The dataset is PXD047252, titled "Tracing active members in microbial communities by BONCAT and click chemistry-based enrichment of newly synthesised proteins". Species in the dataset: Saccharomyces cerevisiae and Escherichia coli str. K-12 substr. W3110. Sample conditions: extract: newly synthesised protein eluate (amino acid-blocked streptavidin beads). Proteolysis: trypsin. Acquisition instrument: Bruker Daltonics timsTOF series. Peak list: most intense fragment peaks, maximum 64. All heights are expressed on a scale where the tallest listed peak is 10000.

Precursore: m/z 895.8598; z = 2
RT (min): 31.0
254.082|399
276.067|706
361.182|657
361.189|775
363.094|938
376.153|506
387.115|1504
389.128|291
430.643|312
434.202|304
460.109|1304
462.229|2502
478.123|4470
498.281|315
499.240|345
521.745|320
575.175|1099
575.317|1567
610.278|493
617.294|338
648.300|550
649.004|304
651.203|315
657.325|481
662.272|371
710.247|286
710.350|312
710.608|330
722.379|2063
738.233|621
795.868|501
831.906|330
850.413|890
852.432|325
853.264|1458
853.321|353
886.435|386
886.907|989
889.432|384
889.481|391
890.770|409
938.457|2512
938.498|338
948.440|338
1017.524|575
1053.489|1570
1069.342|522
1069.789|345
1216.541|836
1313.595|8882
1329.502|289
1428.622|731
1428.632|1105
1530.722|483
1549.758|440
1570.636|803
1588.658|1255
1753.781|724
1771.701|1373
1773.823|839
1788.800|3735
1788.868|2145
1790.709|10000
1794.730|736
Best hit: SDC(cam)DPYDSEFITGER
Probability: 99%
Formula: C74H107N19O31S
Theoretical neutral mass: 1789.7101 Da
Cleavages seen: 10 of 14
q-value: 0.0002
Protein match: Isocitrate lyase (aceA, P0A9G6)
Residues: 243-257
Specificity: one end was not made by the enzyme
Stretches of unproven order: S1-D2, S8-E9, G13-R15
Marked peaks:
361.182 y(3)
363.094 b(3)
460.109 b(4)-H2O
462.229 y(4)
478.123 b(4)
575.175 b(5)
575.317 y(5)
648.300 y(11)-H2O^2
710.247 a(6)
722.379 y(6)
738.233 b(6)
853.264 b(7)
938.457 y(8)
1053.489 y(9)
1069.342 b(9)
1216.541 y(10)
1313.595 y(11)
1329.502 b(11)
1428.632 y(12)
1570.636 y(13)-H2O
1588.658 y(13)
1790.709 prec